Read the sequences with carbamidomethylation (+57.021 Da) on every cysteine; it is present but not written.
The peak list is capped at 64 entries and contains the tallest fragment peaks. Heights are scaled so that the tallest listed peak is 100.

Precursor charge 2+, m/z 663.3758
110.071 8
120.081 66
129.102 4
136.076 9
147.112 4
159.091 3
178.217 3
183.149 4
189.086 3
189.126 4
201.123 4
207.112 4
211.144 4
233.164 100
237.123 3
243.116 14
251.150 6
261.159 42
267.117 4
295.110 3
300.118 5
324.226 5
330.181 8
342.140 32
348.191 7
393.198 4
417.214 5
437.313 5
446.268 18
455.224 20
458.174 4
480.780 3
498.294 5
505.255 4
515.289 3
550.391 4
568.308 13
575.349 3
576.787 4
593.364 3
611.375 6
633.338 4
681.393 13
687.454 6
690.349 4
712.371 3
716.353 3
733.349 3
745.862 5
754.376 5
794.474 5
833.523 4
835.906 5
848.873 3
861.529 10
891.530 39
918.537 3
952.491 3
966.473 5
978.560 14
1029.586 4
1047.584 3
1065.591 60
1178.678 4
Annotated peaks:
- 110.071: imm. H
- 120.081: imm. F
- 183.149: internal-PL-28
- 201.123: internal-LS
- 211.144: internal-PL
- 233.164: a2
- 251.150: internal-LH
- 261.159: b2
- 324.226: internal-PLL
- 330.181: b3-18
- 342.140: y3
- 348.191: b3
- 417.214: b4-18
- 437.313: internal-PLLI
- 446.268: y8^2
- 455.224: y4
- 480.780: y9-18^2
- 550.391: internal-PLLIL
- 568.308: y5
- 681.393: y6
- 687.454: internal-PLLILH
- 794.474: y7
- 891.530: y8
- 978.560: y9
- 1047.584: y10-18
- 1065.591: y10
Best hit: FLSSPLLILHGE, 99%
Precursor mass error: -1.5 ppm | Bond coverage: 8 of 11 | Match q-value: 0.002 | Measured neutral mass: 1324.737 Da | Peptide ends: one end was not made by the enzyme | Stretches of unproven order: F1-L2, H10-E12

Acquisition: Synthetic tryptic peptide pools, 1 h LC gradient, Orbitrap Fusion Lumos, DDA with HCD, ion trap CID, ETD fragmentation methods. Tandem mass spectra were obtained by HCD. Origin: chemical peptide synthesis.